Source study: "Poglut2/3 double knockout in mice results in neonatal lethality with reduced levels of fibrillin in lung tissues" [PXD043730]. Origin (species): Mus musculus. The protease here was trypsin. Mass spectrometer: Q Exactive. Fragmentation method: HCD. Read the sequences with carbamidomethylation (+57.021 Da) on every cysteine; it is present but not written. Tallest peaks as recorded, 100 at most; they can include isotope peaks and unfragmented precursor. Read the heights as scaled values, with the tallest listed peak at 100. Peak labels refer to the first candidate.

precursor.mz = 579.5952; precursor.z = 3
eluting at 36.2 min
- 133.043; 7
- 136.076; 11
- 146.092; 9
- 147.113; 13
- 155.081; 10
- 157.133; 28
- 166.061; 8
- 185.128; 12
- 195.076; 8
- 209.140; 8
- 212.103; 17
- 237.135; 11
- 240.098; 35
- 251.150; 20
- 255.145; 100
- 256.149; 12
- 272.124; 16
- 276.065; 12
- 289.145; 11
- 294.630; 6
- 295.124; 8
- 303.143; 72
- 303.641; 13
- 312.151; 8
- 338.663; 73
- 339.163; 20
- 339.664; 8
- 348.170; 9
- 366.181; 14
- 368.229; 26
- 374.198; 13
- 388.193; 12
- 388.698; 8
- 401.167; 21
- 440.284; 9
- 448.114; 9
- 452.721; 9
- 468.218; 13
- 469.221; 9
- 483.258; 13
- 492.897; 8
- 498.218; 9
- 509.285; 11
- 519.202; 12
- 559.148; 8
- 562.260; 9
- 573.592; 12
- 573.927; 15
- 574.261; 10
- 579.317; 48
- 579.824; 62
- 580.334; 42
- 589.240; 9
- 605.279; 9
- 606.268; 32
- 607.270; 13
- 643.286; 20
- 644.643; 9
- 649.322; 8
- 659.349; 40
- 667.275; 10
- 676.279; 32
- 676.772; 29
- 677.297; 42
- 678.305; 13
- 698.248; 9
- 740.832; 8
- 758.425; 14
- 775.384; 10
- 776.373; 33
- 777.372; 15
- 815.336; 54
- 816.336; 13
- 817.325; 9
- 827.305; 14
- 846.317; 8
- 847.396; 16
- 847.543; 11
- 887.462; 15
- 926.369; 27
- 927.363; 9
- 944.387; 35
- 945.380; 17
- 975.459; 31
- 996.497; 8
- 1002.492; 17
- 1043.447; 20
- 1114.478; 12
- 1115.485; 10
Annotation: 255.145 = y(2); 368.229 = y(3); 483.258 = y(4); 643.286 = y(5); 815.336 = y(7); 944.387 = y(8); 1043.447 = y(9); 1114.478 = y(10); 740.832 = y(13) 2+; 312.151 = b(5) 2+; 237.135 = y(2)-H2O; 926.369 = y(8)-H2O; 240.098 = b(2)-NH3; 468.218 = b(4)-H2O; 605.279 = b(5)-H2O; 606.268 = b(5)-NH3; 303.143 = b(5)-H2O 2+; 303.641 = b(5)-NH3 2+; 677.297 = b(6)-NH3; 338.663 = b(6)-H2O 2+; 775.384 = b(7)-H2O; 776.373 = b(7)-NH3; 388.193 = b(7)-H2O 2+; 452.721 = b(8)-H2O 2+; 676.279 = b(12)-H2O 2+; 676.772 = b(12)-NH3 2+; 573.592 = precursor-H2O 3+; 573.927 = precursor-NH3 3+; 251.150 = int IH; 276.065 = int DC; 401.167 = int VEGD; 448.114 = int GDCD; 133.043 = imm. C(cam); 256.149 = y(2) 13C; 339.163 = b(6)-H2O 2+ 13C; 339.664 = b(6)-H2O 2+ 13C2; 388.698 = b(7)-H2O 2+ 13C; 574.261 = precursor-NH3 3+ 13C; 607.270 = b(5)-NH3 13C; 678.305 = b(6)-NH3 13C; 777.372 = b(7)-NH3 13C; 816.336 = y(7) 13C; 1115.485 = y(10) 13C
What it could be:
  QQTQHAVEGDCDIHV (99%)
Modified residues: only the fixed ones | Elemental formula: C70H109N23O27S | Explained intensity: 59% | Bond coverage: 9 of 14 | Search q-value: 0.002 | Protein match: Alpha-2-HS-glycoprotein (AHSG, P12763) | Location: 104-118 | Taxon: Bos taurus | Observed mass: 1735.764 Da